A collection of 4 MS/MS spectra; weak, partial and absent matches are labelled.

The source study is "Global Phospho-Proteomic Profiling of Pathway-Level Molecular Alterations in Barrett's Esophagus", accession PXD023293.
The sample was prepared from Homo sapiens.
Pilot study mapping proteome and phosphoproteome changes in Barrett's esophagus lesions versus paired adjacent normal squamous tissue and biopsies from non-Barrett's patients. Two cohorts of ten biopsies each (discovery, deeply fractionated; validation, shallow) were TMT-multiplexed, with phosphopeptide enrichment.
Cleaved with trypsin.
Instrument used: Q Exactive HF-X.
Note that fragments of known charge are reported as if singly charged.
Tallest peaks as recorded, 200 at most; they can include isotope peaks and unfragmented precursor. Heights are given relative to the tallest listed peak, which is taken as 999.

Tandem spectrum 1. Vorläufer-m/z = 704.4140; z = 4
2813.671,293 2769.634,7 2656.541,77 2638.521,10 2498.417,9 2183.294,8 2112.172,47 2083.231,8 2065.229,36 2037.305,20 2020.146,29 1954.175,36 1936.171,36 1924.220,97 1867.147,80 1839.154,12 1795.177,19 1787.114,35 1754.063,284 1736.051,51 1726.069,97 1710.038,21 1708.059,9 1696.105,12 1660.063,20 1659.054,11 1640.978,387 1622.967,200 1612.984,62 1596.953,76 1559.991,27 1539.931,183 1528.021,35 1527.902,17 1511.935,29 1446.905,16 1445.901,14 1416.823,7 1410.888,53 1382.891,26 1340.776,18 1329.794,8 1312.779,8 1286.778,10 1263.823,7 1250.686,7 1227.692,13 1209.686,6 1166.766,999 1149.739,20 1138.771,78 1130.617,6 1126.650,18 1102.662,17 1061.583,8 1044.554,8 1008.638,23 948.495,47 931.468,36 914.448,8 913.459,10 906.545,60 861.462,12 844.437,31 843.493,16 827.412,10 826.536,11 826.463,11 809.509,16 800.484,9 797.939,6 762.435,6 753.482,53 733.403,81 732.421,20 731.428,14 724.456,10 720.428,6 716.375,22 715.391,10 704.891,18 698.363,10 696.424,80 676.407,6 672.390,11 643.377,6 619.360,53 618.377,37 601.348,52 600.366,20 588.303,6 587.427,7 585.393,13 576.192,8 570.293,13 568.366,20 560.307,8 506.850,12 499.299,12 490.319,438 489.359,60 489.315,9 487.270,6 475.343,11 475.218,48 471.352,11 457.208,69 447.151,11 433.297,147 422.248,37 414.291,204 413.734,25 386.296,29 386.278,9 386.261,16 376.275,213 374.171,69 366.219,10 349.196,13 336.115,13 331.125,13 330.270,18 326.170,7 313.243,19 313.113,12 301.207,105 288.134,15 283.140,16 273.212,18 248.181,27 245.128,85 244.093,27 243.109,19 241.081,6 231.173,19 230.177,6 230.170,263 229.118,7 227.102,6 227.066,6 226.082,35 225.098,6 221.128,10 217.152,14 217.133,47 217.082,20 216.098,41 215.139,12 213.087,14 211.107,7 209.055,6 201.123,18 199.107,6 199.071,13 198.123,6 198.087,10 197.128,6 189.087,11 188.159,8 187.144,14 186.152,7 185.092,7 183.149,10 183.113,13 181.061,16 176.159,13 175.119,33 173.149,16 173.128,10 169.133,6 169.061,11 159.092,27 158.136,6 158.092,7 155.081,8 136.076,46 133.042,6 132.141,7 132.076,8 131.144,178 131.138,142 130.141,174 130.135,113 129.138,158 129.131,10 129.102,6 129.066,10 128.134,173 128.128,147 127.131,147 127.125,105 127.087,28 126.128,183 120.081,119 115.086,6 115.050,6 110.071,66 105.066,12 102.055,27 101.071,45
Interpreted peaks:
mz,ion
376.275,y1 +K[TMT6plex]
433.297,y2 +G
217.152,y2++
490.319,y3 +G
618.377,y4 +Q
733.403,y5 +N[Deamidated]
861.462,y6 +Q
948.495,y7 +S
1061.583,y8 +L
301.207,b1 +[TMT6plex]-A
414.291,b2 +L
568.366,b4 +PG
696.424,b5 +Q
809.509,b6 +L
1166.766,b7 +K[TMT6plex]
1263.823,b8 +P
1410.888,b9 +F
1539.931,b10 +E
1640.978,b11 +T
1754.063,b12 +L
1867.147,b13 +L
1954.175,b14 +S
600.366,y4-H2O
601.348,y4-NH3
716.375,y5-NH3
844.437,y6-NH3
931.468,y7-NH3
1044.554,y8-NH3
1149.739,b7-NH3
1622.967,b11-H2O
1736.051,b12-H2O
1936.171,b14-H2O
273.212,a1
386.296,a2
1138.771,a7
1382.891,a9
1511.935,a10
1612.984,a11
1726.069,a12
1839.154,a13
115.050,GG internal
127.087,PG-CO internal
155.081,PG internal
173.128,LS-CO internal
183.113,LS-H2O internal
187.144,TL-CO internal
197.128,TL-H2O internal
198.087,SQ-H2O internal
201.123,LS internal
215.139,TL internal
216.098,SQ internal
217.133,PF-CO internal
243.109,QGG internal
244.093,QN[Deamidated] internal
245.128,PF internal
283.140,PGQ internal
313.113,SQN[Deamidated]-H2O internal
331.125,SQN[Deamidated] internal
374.171,PFE internal
471.352,LK[TMT6plex] internal
475.218,PFET internal
588.303,PFETL internal
731.428,K[TMT6plex]PFE internal
753.482,PGQLK[TMT6plex] internal
101.071,Q immonium
102.055,E immonium
120.081,F immonium
230.170,tag ion
126.128,reporter
127.125,reporter
127.131,reporter
128.128,reporter
128.134,reporter
129.131,reporter
129.138,reporter
130.135,reporter
130.141,reporter
131.138,reporter
131.144,reporter
132.141,reporter isotope
231.173,tag ion isotope
Best candidate: [TMT6plex]-ALPGQLK[TMT6plex]PFETLLSQN[Deamidated]QGGK[TMT6plex] (good)
Neutral mass: 2813.627 Da

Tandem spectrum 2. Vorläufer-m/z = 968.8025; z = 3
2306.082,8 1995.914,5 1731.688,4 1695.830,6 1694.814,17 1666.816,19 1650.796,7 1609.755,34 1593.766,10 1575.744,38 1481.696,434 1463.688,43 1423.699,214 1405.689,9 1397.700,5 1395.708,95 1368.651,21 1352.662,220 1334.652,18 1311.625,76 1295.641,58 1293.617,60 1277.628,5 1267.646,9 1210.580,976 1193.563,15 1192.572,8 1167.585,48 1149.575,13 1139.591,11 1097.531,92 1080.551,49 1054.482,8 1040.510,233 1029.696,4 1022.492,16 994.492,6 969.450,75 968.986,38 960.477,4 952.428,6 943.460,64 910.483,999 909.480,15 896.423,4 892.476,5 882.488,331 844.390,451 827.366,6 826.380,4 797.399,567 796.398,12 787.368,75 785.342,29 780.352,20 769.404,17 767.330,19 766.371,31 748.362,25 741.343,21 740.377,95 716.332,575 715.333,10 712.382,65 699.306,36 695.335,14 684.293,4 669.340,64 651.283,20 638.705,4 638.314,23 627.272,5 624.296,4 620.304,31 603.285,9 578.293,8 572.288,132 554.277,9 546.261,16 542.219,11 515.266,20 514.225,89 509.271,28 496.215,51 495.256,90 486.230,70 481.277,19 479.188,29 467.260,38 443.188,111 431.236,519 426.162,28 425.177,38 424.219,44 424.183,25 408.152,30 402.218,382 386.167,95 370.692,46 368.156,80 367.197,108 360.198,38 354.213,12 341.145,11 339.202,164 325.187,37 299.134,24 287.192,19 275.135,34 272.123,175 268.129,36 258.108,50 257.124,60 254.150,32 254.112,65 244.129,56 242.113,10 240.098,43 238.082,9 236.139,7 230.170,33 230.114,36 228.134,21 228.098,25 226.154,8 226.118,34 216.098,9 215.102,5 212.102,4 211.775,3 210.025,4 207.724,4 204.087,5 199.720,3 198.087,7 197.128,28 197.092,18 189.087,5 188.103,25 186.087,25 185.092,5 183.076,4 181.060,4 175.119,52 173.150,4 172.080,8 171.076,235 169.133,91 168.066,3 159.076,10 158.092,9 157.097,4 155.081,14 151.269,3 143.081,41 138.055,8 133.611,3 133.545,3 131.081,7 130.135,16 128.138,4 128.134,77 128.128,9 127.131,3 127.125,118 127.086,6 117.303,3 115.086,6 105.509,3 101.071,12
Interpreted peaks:
mz,ion
175.119,y1 +R
360.198,y3 +GQ
431.236,y4 +A
546.261,y5 +D
603.285,y6 +G
716.332,y7 +P[Oxidation]
787.368,y8 +A
844.390,y9 +G
943.460,y10 +V
1040.510,y11 +P
1097.531,y12 +G
1210.580,y13 +P[Oxidation]
1311.625,y14 +T
1368.651,y15 +G
1481.696,y16 +P[Oxidation]
1609.755,y18 +GA
287.192,b1 +[TMT6plex]-G
402.218,b2 +D
515.266,b3 +P[Oxidation]
572.288,b4 +G
669.340,b5 +P
740.377,b6 +A
797.399,b7 +G
910.483,b8 +L
1080.551,b10 +P[Oxidation]G
1167.585,b11 +S
1295.641,b12 +Q
1352.662,b13 +G
1423.699,b14 +A
1593.766,b16 +P[Oxidation]G
1694.814,b17 +T
158.092,y1-NH3
699.306,y7-NH3
826.380,y9-H2O
827.366,y9-NH3
1022.492,y11-H2O
1192.572,y13-H2O
1193.563,y13-NH3
1293.617,y14-H2O
1463.688,y16-H2O
554.277,b4-H2O
892.476,b8-H2O
1149.575,b11-H2O
1277.628,b12-H2O
1334.652,b13-H2O
1405.689,b14-H2O
712.382,a6
769.404,a7
882.488,a8
1139.591,a11
1267.646,a12
1395.708,a14
1666.816,a17
127.086,GP-CO internal
131.081,GT-CO internal
143.081,P[Oxidation]G-CO internal
155.081,GP internal
157.097,VG internal
159.076,GT internal
169.133,PV-CO internal
171.076,P[Oxidation]G internal
185.092,AP[Oxidation] internal
186.087,QG internal
188.103,SQ-CO internal
197.092,TP[Oxidation]-H2O internal
197.128,PV internal
198.087,SQ-H2O internal
215.102,TP[Oxidation] internal
216.098,SQ internal
226.118,GPA internal
228.134,VGA internal
240.098,P[Oxidation]GS-H2O internal
242.113,GAP[Oxidation] internal
254.112,P[Oxidation]GT-H2O internal
254.150,GPV internal
257.124,QGA internal
258.108,P[Oxidation]GS internal
268.129,P[Oxidation]GP internal
272.123,P[Oxidation]GT internal
299.134,GAP[Oxidation]G internal
325.187,PVGA internal
339.202,PAGL internal
367.197,P[Oxidation]GPV internal
386.167,P[Oxidation]GSQ internal
424.219,P[Oxidation]GPVG internal
443.188,P[Oxidation]GSQG internal
495.256,P[Oxidation]GPVGA internal
509.271,P[Oxidation]GPAGL internal
514.225,P[Oxidation]GSQGA internal
542.219,P[Oxidation]GDAGQ internal
101.071,Q immonium
230.170,tag ion
127.125,reporter
127.131,reporter
128.128,reporter
128.134,reporter
128.138,reporter
130.135,reporter
172.080,P[Oxidation]G internal isotope
1695.830,b17 isotope
Best candidate: [TMT6plex]-GDP[Oxidation]GPAGLP[Oxidation]GSQGAP[Oxidation]GTP[Oxidation]GPVGAP[Oxidation]GDAGQR (fair)
Neutral mass: 2903.386 Da

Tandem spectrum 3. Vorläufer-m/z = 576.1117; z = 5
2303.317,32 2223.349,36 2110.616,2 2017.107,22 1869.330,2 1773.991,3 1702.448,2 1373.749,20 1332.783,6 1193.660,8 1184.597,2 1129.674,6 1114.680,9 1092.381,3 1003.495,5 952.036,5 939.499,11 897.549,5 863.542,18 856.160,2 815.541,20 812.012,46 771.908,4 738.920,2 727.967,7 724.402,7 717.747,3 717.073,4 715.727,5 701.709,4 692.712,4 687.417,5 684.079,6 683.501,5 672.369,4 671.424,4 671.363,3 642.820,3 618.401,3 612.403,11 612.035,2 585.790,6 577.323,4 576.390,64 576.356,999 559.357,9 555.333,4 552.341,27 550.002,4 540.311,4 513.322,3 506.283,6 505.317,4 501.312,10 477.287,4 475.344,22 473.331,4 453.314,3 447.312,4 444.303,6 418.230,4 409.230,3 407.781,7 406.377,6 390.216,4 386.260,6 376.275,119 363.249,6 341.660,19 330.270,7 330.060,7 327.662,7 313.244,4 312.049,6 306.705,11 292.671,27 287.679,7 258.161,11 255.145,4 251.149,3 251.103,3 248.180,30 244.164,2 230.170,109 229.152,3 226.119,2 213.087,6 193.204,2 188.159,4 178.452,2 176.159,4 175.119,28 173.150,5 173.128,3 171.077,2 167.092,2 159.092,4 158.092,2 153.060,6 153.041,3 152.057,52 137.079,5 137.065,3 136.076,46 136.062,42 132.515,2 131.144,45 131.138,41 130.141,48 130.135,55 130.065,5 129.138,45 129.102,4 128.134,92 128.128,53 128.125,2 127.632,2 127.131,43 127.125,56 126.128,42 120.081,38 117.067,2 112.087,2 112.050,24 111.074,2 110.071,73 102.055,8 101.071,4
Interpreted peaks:
mz,ion
175.119,y1 +R
409.230,y3 +HP
506.283,y4 +P
863.542,y5 +K[TMT6plex]
540.311,y7++ +TD
1193.660,y8 +N
815.541,b3 +[TMT6plex]-LK[TMT6plex]N[Deamidated]
501.312,b4++ +W
1373.749,b8
158.092,y1-NH3
255.145,y2-NH3
771.908,y11-H2O++
102.055,E immonium
110.071,H immonium
112.087,R-NH3 immonium
120.081,F immonium
136.076,Y immonium
159.092,W immonium
230.170,tag ion
126.128,reporter
127.125,reporter
127.131,reporter
128.125,reporter
128.128,reporter
128.134,reporter
129.138,reporter
130.135,reporter
130.141,reporter
131.138,reporter
131.144,reporter
111.074,H immonium isotope
137.079,Y immonium isotope
Best candidate: [TMT6plex]-LK[TMT6plex]N[Deamidated]WEEGGYFNTDK[TMT6plex]PHPR (good)
Neutral mass: 2875.522 Da

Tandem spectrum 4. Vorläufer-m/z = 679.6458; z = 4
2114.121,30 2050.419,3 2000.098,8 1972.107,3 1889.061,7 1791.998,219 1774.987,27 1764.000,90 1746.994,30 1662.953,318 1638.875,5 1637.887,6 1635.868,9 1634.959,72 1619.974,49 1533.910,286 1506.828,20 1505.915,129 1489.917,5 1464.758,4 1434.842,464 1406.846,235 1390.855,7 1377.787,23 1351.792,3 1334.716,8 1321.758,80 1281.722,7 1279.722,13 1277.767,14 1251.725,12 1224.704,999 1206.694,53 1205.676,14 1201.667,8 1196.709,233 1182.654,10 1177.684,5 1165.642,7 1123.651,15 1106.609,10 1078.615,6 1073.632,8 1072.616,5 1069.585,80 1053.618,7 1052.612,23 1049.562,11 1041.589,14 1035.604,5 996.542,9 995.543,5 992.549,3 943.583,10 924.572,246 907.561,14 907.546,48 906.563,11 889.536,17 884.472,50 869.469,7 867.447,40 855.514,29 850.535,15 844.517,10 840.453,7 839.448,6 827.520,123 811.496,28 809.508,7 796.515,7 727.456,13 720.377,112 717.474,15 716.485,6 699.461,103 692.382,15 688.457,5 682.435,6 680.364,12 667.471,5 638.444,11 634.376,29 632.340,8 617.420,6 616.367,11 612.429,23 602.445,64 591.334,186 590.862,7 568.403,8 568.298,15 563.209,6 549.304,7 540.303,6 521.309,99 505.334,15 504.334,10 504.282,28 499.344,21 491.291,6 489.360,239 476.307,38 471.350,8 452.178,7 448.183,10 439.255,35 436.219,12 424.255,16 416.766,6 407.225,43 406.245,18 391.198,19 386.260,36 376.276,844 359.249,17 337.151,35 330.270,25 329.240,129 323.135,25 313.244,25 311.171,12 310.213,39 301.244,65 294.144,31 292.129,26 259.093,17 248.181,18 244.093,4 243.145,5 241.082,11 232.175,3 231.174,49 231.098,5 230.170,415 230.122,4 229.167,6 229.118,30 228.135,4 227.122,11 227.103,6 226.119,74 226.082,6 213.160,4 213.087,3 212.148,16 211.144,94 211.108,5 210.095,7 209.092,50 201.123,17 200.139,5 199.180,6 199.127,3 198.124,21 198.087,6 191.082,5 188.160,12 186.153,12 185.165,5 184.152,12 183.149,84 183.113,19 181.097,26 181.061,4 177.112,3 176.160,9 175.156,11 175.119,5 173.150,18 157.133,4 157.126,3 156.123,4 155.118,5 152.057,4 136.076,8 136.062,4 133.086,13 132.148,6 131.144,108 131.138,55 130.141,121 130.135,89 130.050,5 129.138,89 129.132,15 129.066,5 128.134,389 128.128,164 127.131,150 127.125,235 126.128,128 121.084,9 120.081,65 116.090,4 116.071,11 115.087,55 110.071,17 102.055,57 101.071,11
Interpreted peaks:
mz,ion
376.276,y1 +K[TMT6plex]
489.360,y2 +I
602.445,y3 +L
699.461,y4 +N[Ammonia-loss]
827.520,y5 +Q
924.572,y6 +P
1182.654,y8 +EE
1281.722,y9 +V
329.240,b1 +[TMT6plex]-V
476.307,b2 +F
591.334,b3 +D
720.377,b4 +E
867.447,b5 +F
1224.704,b6 +K[TMT6plex]
1321.758,b7 +P
1434.842,b8 +L
1533.910,b9 +V
1662.953,b10 +E
1791.998,b11 +E
1889.061,b12 +P
2114.121,b14 +QN[Ammonia-loss]
359.249,y1-NH3
471.350,y2-H2O
682.435,y4-NH3
907.546,y6-NH3
1035.604,y7-H2O
1165.642,y8-NH3
1377.787,y10-NH3
1206.694,b6-H2O
301.244,a1
692.382,a4
839.448,a5
1196.709,a6
1406.846,a8
1505.915,a9
1634.959,a10
1764.000,a11
183.113,N[Ammonia-loss]L-CO internal
183.149,PL-CO internal
185.165,LV-CO internal
198.087,QN[Ammonia-loss]-CO internal
198.124,PQ-CO internal
201.123,VE-CO internal
209.092,EP-H2O internal
211.108,N[Ammonia-loss]L internal
211.144,PL internal
213.160,LV internal
226.082,QN[Ammonia-loss] internal
226.119,PQ internal
227.103,EP internal
229.118,VE internal
231.098,EE-CO internal
241.082,EE-H2O internal
259.093,EE internal
310.213,PLV internal
323.135,PQN[Ammonia-loss] internal
436.219,PQN[Ammonia-loss]L internal
439.255,PLVE internal
452.178,EPQN[Ammonia-loss] internal
505.334,FK[TMT6plex] internal
549.304,PQN[Ammonia-loss]LI internal
568.298,PLVEE internal
568.403,K[TMT6plex]PL internal
616.367,EFK[TMT6plex]-H2O internal
634.376,EFK[TMT6plex] internal
667.471,K[TMT6plex]PLV internal
101.071,Q immonium
102.055,E immonium
120.081,F immonium
230.170,tag ion
126.128,reporter
127.125,reporter
127.131,reporter
128.128,reporter
128.134,reporter
129.132,reporter
129.138,reporter
130.135,reporter
130.141,reporter
131.138,reporter
131.144,reporter
121.084,F immonium isotope
132.148,reporter isotope
184.152,PL-CO internal isotope
199.127,PQ-CO internal isotope
210.095,EP-H2O internal isotope
212.148,PL internal isotope
227.122,PQ internal isotope
230.122,VE internal isotope
231.174,tag ion isotope
232.175,tag ion 2nd isotope
Best candidate: [TMT6plex]-VFDEFK[TMT6plex]PLVEEPQN[Ammonia-loss]LIK[TMT6plex] (tentative); else [TMT6plex]-VFDEFK[TMT6plex]PLVEEPQ[Ammonia-loss]NLIK[TMT6plex] (speculative)
Same sequence; the site is what is uncertain.
Neutral mass: 2714.554 Da